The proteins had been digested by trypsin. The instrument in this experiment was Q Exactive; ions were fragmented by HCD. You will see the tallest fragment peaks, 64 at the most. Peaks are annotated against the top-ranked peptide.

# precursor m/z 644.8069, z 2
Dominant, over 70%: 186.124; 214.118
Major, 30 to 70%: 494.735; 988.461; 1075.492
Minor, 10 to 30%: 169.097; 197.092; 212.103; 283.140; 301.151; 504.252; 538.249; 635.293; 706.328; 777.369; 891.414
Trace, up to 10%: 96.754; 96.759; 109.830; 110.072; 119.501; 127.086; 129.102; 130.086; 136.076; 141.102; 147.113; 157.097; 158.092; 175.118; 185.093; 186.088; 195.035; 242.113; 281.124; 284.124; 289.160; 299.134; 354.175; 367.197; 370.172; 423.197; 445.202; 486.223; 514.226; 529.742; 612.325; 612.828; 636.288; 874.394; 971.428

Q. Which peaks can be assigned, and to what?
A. [(175.118, "y1"), (289.160, "y2"), (504.252, "y4"), (635.293, "y5"), (706.328, "y6"), (777.369, "y7"), (891.414, "y8"), (988.461, "y9"), (494.735, "y9^2"), (1075.492, "y10"), (538.249, "y10^2"), (214.118, "b2"), (301.151, "b3"), (158.092, "y1-NH3"), (971.428, "y9-NH3"), (486.223, "y9-NH3^2"), (529.742, "y10-NH3^2"), (197.092, "b2-NH3"), (283.140, "b3-H2O"), (284.124, "b3-NH3"), (186.124, "a2"), (636.288, "parent-NH3^2"), (157.097, "SP-CO internal"), (185.093, "SP internal"), (186.088, "NA internal"), (212.103, "PN internal"), (281.124, "SPN-H2O internal"), (299.134, "SPN internal"), (354.175, "PNAA internal"), (370.172, "SPNA internal")]

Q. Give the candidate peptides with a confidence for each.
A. {"NVSPNAAMSQNR": "high, 99%"}